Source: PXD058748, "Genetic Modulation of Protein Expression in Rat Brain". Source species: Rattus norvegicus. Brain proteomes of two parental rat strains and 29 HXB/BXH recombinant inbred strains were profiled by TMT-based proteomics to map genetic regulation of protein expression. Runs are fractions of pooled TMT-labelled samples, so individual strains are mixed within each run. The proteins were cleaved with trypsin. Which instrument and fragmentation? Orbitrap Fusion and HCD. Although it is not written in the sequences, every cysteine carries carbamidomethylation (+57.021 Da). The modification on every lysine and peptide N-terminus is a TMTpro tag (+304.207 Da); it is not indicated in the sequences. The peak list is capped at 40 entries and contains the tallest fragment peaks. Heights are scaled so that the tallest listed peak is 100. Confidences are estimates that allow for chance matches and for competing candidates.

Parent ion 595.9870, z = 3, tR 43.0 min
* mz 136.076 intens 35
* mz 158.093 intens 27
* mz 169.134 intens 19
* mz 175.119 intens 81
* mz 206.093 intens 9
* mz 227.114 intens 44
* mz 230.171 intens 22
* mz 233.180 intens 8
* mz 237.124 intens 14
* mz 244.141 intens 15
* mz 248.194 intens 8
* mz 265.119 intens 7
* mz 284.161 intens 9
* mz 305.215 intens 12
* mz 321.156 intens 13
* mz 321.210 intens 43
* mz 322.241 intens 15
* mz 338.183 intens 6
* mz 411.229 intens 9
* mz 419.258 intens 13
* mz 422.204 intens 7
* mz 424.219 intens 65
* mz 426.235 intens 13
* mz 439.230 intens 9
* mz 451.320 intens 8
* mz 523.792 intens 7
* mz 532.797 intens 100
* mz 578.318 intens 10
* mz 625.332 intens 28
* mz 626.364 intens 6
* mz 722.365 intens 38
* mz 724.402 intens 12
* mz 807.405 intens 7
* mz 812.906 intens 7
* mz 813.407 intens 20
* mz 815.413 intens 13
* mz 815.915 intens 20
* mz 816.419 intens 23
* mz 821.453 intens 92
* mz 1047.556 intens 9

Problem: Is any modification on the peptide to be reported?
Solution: Modifications to report: none.

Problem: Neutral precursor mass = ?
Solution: That works out to 1784.939 Da: (m/z − 1.00728) × 3.

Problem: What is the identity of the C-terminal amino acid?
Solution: Arginine, symbol R.

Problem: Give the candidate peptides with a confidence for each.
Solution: NSTDSRPVSVTYR - 99%

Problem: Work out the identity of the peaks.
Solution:
  175.119 y1
  338.183 y2
  439.230 y3
  625.332 y5
  724.402 y6
  821.453 y7
  411.229 y7++
  532.797 y9++
  419.258 b1
  722.365 b4
  158.093 y1-NH3
  321.156 y2-NH3
  422.204 y3-NH3
  1047.556 y9-NH3
  523.792 y9-H2O++
  237.124 internal TY-CO
  244.141 internal SR
  265.119 internal TY
  284.161 internal PVS
  136.076 imm Y
  305.215 tag ion

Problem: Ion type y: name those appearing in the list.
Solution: y1, y2, y3, y5, y6, y7 and y9.